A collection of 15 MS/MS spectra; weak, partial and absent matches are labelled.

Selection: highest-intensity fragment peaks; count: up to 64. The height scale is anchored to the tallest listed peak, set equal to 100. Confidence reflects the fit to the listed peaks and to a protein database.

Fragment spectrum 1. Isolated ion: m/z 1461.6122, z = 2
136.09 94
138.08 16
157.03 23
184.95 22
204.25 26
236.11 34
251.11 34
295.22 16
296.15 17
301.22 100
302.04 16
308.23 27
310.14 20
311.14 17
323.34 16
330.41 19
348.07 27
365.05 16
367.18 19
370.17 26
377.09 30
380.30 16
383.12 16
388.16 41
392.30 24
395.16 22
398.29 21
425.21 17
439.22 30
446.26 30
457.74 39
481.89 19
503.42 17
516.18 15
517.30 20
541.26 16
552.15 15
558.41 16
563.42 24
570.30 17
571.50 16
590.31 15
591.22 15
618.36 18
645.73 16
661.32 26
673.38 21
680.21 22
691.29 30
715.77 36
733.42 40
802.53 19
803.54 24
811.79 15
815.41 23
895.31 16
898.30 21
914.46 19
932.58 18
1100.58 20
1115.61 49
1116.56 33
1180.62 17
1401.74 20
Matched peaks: 204.25 (y2+ +GK) | 301.22 (y3+ +P) | 388.16 (y4+ +S) | 733.42 (y7+ +PTF) | 1401.74 (y13+) | 308.23 (b3+ +GYS) | 517.30 (y5-H2O+) | 802.53 (y8-H3PO4+) | 1115.61 (y11-H3PO4+) | 590.31 (a5+) | 691.29 (a6+) | 618.36 (b5+ or y6-H2O+) | 136.09 (imm. Y)
Proposed peptide: GYSYFTGSSPPLS(ph)PSTPSES(ph)PTFSPGK
P(correct): 0.25
Lower-ranked matches: GYSYFTGSS(ph)PPLSPSTPSES(ph)PTFSPGK (prob. 0.25); GYSYFTGSSPPLSPST(ph)PSES(ph)PTFSPGK (prob. 0.10); GYSYFTGS(ph)SPPLSPSTPSES(ph)PTFSPGK (prob. 0.05)
Localization is not certain.
Precursor neutral mass: 2921.210 Da

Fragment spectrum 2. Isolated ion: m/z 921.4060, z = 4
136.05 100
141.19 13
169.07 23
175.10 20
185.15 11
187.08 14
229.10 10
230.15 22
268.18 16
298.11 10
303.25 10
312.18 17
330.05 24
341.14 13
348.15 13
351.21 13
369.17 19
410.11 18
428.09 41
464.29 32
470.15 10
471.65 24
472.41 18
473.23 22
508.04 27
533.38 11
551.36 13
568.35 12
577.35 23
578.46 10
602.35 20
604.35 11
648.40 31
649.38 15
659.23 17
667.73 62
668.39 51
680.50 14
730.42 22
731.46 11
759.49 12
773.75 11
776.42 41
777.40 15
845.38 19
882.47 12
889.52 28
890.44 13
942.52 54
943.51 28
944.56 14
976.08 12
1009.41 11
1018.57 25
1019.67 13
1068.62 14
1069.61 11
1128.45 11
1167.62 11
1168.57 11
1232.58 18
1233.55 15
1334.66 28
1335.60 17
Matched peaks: nothing assigned
Proposed peptide: no confident match
Precursor neutral mass: 3681.595 Da

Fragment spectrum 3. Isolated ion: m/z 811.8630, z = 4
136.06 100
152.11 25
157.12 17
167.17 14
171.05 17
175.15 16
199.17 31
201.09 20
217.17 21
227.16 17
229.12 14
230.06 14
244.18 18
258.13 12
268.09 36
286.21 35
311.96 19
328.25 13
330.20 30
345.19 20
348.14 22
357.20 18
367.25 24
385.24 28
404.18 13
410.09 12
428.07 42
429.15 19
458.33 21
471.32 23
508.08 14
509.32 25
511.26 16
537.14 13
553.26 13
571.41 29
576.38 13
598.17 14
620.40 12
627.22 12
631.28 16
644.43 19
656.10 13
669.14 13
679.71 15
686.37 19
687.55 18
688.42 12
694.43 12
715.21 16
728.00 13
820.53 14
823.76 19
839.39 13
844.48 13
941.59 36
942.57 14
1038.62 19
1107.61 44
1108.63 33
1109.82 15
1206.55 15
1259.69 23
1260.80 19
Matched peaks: nothing assigned
Proposed peptide: none found
Precursor neutral mass: 3243.423 Da

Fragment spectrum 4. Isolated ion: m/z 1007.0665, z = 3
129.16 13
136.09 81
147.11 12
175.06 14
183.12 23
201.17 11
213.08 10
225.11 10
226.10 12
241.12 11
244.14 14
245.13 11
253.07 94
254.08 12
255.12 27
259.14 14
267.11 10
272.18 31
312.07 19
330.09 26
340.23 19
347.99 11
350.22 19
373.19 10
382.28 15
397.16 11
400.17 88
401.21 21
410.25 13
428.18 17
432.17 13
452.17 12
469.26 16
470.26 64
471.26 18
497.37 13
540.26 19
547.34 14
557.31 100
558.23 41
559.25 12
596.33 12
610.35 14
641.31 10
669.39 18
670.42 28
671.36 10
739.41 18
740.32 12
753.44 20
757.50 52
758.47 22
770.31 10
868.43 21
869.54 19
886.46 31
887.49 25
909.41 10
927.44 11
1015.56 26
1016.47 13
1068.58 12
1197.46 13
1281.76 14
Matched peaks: 175.06 (y1+ +R) | 272.18 (y2+ +P) | 373.19 (y3+ +T) | 470.26 (y4+ +P) | 557.31 (y5+ +S) | 670.42 (y6+ +I) | 757.50 (y7+ +S) | 886.46 (y8+ +E) | 1015.56 (y9+ +E) | 253.07 (b2+ +DH) | 400.17 (b3+ +F) | 497.37 (b4+ +P) | 610.35 (b5+ +I) | 868.43 (b7+ +EE) | 1068.58 (b9+ +AE) | 1197.46 (b10+ +E) | 255.12 (y2-NH3+) | 540.26 (y5-NH3+) | 927.44 (y16-H3PO4++) | 225.11 (a2+) | 469.26 (a4+) | 401.21 (b3+ M+1) | 471.26 (y4+ M+1) | 558.23 (y5+ M+1) | 671.36 (y6+ M+1) | 758.47 (y7+ M+1) | 1016.47 (y9+ M+1)
Proposed peptide: DHFPIEEAEEEDTS(ph)S(ph)QEESISPTPR
P(correct): 0.40
Lower-ranked matches: DHFPIEEAEEEDT(ph)SS(ph)QEESISPTPR (prob. 0.30); DHFPIEEAEEEDT(ph)S(ph)SQEESISPTPR (prob. 0.25)
Localization is not certain.
Precursor neutral mass: 3018.178 Da

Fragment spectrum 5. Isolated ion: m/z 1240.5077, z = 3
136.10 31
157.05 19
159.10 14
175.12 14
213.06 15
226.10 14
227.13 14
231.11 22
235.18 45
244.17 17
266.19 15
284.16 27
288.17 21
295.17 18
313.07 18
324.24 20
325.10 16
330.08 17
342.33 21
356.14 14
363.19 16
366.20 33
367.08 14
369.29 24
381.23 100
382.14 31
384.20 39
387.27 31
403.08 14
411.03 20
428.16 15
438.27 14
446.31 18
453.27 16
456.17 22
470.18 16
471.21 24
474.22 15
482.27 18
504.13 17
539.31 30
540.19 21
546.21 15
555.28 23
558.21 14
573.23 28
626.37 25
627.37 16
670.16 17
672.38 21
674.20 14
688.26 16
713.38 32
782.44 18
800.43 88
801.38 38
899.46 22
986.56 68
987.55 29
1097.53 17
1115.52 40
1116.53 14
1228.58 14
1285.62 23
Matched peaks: nothing assigned
Proposed peptide: unidentified
Precursor neutral mass: 3718.501 Da

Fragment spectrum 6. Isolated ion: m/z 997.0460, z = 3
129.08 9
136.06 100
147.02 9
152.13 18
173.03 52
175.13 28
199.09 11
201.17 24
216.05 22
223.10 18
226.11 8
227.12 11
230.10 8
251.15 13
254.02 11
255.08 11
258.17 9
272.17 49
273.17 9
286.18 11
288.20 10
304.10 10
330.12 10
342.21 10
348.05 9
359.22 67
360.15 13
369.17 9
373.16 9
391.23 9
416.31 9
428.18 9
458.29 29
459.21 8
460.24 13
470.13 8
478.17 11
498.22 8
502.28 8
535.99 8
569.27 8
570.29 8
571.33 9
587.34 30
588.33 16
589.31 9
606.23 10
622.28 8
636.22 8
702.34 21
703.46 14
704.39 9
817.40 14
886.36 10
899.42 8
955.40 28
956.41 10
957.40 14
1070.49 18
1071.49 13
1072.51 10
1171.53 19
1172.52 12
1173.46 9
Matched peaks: nothing assigned
Proposed peptide: not identified
Precursor neutral mass: 2988.116 Da

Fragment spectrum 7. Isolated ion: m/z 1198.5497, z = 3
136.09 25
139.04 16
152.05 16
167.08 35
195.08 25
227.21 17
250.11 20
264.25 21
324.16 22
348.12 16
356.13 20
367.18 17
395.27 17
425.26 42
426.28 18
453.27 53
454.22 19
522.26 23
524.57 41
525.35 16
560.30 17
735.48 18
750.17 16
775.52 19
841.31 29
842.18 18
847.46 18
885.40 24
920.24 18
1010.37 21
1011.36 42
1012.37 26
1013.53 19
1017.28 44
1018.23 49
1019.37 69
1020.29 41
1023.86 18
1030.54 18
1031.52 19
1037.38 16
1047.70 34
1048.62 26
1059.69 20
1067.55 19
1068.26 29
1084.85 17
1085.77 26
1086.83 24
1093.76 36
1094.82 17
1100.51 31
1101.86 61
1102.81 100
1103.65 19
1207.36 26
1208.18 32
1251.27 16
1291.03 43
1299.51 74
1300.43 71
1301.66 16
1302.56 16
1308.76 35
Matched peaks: nothing assigned
Proposed peptide: unassigned
Precursor neutral mass: 3592.627 Da

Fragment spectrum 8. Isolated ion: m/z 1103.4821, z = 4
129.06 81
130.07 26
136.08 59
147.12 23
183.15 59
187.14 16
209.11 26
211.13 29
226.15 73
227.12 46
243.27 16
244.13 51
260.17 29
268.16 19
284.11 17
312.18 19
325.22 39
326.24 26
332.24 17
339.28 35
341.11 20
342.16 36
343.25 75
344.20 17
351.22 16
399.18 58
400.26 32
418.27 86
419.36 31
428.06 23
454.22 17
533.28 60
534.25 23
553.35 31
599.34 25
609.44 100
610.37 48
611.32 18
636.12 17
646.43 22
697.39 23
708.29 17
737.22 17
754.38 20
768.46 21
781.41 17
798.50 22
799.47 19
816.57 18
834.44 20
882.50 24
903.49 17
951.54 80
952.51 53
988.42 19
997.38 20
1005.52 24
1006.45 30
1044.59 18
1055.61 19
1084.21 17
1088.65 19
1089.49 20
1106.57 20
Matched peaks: nothing assigned
Proposed peptide: unknown
Precursor neutral mass: 4409.899 Da

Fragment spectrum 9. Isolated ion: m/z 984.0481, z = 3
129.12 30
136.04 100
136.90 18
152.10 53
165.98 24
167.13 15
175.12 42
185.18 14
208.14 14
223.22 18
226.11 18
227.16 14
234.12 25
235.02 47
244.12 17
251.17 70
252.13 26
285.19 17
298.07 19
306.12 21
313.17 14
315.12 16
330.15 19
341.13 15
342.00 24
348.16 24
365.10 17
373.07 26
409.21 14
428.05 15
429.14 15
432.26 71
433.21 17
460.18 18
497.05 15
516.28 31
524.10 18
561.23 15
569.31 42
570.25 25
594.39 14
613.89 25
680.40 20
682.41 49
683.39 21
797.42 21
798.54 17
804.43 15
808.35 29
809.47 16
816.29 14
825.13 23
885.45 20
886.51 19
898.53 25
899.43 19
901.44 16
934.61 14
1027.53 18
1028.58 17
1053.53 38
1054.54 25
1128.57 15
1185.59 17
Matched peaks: nothing assigned
Proposed peptide: no confident match
Precursor neutral mass: 2949.122 Da

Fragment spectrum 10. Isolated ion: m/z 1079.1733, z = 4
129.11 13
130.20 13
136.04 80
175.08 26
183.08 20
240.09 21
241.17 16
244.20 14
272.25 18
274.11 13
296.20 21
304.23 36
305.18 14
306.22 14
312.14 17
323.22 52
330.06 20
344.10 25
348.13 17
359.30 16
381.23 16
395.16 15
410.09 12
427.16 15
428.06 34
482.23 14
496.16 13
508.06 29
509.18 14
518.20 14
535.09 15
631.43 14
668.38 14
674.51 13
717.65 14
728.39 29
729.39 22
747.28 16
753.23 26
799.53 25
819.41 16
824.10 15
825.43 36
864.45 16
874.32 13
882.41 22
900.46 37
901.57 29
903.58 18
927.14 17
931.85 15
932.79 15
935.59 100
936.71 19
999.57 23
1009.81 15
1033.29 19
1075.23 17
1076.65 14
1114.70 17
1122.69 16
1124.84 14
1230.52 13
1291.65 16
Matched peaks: nothing assigned
Proposed peptide: unidentified
Precursor neutral mass: 4312.664 Da

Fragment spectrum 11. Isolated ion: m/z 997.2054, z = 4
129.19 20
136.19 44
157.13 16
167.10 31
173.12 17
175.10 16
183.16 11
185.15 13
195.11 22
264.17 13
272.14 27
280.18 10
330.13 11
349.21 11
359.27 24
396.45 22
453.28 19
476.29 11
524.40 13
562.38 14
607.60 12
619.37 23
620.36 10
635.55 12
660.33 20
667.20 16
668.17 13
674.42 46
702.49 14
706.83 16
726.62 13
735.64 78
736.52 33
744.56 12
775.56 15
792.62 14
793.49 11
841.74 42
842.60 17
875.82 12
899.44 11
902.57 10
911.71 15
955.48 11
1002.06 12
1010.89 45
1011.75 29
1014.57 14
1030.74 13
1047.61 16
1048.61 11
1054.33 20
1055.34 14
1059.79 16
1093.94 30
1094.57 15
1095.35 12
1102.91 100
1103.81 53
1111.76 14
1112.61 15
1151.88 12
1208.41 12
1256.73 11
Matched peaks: nothing assigned
Proposed peptide: no confident match
Precursor neutral mass: 3984.792 Da

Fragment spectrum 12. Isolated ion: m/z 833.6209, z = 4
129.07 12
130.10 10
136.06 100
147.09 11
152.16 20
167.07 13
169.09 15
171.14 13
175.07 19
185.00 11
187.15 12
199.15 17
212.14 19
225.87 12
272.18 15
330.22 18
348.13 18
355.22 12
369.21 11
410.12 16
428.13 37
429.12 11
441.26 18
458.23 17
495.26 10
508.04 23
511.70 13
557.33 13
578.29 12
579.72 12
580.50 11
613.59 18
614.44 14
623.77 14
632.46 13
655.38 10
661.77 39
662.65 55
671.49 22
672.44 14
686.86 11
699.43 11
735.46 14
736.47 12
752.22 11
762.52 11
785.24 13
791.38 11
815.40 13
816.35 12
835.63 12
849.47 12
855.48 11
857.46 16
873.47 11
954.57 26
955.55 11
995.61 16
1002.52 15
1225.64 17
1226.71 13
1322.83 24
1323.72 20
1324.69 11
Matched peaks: 175.07 (y1+ +R) | 458.23 (y3+ +PW) | 557.33 (y4+ +V) | 671.49 (y6+ +GG) | 857.46 (y8+ +SV) | 954.57 (y9+ +P) | 1225.64 (y12+ +PSS) | 661.77 (y13++ +P) | 849.47 (b15++) | 955.55 (y9+ M+1) | 1226.71 (y12+ M+1)
Proposed peptide: GT(ph)PVHT(ph)PKES(ph)PAGTPNPTPPSSPSVGGVPWR
P(correct): 0.25
Lower-ranked matches: GTPVHT(ph)PKES(ph)PAGT(ph)PNPTPPSSPSVGGVPWR (prob. 0.15); GT(ph)PVHT(ph)PKESPAGT(ph)PNPTPPSSPSVGGVPWR (prob. 0.10); GT(ph)PVHTPKES(ph)PAGT(ph)PNPTPPSSPSVGGVPWR (prob. 0.10)
Localization is not certain.
Precursor neutral mass: 3330.454 Da

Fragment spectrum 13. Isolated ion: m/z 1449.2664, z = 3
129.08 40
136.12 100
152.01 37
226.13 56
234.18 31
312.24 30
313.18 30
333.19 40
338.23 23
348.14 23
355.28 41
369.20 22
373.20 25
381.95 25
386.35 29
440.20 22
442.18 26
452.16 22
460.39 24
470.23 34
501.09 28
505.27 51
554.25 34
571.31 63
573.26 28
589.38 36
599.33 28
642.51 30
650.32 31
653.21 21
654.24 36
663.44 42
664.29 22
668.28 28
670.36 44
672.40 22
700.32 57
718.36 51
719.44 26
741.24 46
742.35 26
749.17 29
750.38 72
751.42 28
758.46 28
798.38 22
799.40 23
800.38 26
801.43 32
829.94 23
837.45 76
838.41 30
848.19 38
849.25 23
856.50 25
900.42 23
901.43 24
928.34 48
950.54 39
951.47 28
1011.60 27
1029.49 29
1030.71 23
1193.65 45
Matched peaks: nothing assigned
Proposed peptide: none found
Precursor neutral mass: 4344.777 Da

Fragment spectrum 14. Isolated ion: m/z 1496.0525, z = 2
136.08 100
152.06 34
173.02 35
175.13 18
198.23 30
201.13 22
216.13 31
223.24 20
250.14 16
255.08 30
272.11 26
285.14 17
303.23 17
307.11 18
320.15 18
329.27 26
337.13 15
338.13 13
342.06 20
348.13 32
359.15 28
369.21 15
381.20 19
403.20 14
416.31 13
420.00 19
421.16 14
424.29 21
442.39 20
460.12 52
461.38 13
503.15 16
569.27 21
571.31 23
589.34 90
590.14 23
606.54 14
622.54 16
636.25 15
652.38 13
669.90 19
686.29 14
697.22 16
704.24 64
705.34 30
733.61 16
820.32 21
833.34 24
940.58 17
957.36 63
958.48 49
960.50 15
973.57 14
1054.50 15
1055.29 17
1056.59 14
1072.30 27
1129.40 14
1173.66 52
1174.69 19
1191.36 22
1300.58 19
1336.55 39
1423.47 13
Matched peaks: nothing assigned
Proposed peptide: no confident match
Precursor neutral mass: 2990.090 Da

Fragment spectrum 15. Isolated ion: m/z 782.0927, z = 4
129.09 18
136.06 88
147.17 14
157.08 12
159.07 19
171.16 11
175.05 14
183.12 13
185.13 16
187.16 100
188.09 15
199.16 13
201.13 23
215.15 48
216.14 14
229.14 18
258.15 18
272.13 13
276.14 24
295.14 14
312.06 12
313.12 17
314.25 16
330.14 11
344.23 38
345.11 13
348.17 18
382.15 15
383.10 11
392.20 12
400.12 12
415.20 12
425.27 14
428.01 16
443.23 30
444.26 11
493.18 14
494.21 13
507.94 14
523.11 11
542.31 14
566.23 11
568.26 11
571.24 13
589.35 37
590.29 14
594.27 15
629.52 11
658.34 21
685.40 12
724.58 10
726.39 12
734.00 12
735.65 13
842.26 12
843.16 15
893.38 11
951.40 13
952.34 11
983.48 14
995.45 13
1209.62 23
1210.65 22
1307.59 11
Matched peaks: 147.17 (y1+ +K) | 276.14 (y2+ +E) | 589.35 (y5+ +PTD) | 295.14 (y5++) | 1307.59 (y10+) | 215.15 (b2+ +TL) | 344.23 (b3+ +E) | 443.23 (b4+ +V) | 542.31 (b5+ +V) | 629.52 (b6+ +S) | 726.39 (b7+ +P) | 129.09 (y1-H2O+) | 258.15 (y2-H2O+) | 658.34 (y6-H3PO4+) | 1209.62 (y10-H3PO4+) | 425.27 (b4-H2O+) | 187.16 (a2+) | 136.06 (imm. Y) | 444.26 (b4+ M+1) | 590.29 (y5+ M+1)
Proposed peptide: TLEVVSPSQSVTGS(ph)AGHTPYYQS(ph)PTDEK
P(correct): 0.20
Lower-ranked matches: TLEVVSPSQS(ph)VTGSAGHTPYYQS(ph)PTDEK (prob. 0.15); TLEVVSPS(ph)QSVTGSAGHTPYYQS(ph)PTDEK (prob. 0.15); TLEVVSPSQSVTGSAGHT(ph)PYYQS(ph)PTDEK (prob. 0.15)
Localization is not certain.
Precursor neutral mass: 3124.342 Da

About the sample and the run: The analysed material came from Mus musculus. Instrument | Orbitrap Fusion Lumos. Expect fragment mass errors of up to 0.5 m/z.